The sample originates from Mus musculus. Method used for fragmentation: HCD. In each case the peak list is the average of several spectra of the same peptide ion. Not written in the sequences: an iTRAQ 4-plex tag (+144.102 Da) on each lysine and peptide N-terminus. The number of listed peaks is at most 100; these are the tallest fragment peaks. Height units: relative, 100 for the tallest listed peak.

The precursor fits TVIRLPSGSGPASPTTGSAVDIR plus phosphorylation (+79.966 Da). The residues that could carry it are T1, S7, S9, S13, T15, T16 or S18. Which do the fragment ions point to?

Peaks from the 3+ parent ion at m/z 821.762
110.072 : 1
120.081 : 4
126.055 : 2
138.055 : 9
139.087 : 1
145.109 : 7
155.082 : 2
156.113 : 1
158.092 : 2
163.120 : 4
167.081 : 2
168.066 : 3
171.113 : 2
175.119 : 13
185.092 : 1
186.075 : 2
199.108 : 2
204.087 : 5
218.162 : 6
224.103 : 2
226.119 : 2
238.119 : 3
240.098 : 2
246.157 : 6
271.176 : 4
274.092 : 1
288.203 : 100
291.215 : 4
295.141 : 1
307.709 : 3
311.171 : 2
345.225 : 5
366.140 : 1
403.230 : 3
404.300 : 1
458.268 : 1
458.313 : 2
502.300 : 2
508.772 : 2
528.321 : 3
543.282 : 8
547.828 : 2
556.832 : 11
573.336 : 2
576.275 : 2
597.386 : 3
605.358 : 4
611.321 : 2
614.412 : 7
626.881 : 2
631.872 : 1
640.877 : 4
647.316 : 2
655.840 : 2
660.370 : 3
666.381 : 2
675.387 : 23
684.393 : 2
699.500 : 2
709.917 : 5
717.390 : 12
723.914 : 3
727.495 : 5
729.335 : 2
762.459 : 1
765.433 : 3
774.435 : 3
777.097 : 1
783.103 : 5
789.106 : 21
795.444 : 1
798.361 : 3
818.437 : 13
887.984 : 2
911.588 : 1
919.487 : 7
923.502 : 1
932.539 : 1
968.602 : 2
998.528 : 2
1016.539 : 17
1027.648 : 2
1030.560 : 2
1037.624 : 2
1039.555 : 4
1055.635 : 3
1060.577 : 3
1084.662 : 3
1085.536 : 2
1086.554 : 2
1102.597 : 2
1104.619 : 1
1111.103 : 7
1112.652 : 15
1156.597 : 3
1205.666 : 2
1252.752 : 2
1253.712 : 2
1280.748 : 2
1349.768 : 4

The modification is located at S13, i.e. TVIRLPSGSGPAS[Phospho]PTTGSAVDIR. Compatible with y10 2+ at 508.772, y9 at 919.487 and y10 at 1016.539: S13. Not compatible: T15. Placement on S13 fits y8 at 818.437, y9 at 919.487 and y10 at 1016.539; placement on T16 does not. S13, not S9, is consistent with b10 2+ at 556.832, b12 2+ at 640.877 and b10 at 1112.652.

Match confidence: 99%
Assignments: 145.11: whole tag | 155.08: int GP | 158.09: y1-NH3 | 167.08: int PS-H2O | 171.11: int AV | 175.12: y1 | 185.09: int PS | 199.11: int PT | 218.16: a1 | 226.12: int GPA | 246.16: b1 | 271.18: y2-NH3 | 288.20: y2 | 307.71: b4 2+ | 345.23: b2 | 403.23: y3 | 458.31: b3 | 502.30: y4 | 508.77: y10 2+ | 528.32: b9 2+ | 543.28: y11-H3PO4 2+ | 547.83: b10-H2O 2+ | 556.83: b10 2+ | 573.34: y5 | 597.39: b4-NH3 | 605.36: b11 2+ | 614.41: b4 | 631.87: b12-H2O 2+ | 640.88: b12 2+ | 655.84: y14-H3PO4 2+ | 660.37: y6 | 675.39: b13-H3PO4 2+ | 699.50: a5 | 717.39: y7 | 723.91: b14-H3PO4 2+ | 727.50: b5 | 774.44: b15-H3PO4 2+ | 789.11: prec-H3PO4 3+ | 818.44: y8 | 911.59: b7 | 919.49: y9 | 968.60: b8 | 998.53: y10-H2O | 1016.54: y10 | 1027.65: a9 | 1037.62: b9-H2O | 1039.56: b21-H3PO4 2+ | 1055.64: b9 | 1060.58: y22-H3PO4 2+ | 1084.66: a10 | 1112.65: b10 | 1156.60: y12-H3PO4 | 1252.75: a12 | 1280.75: b12 | 1349.77: b13-H3PO4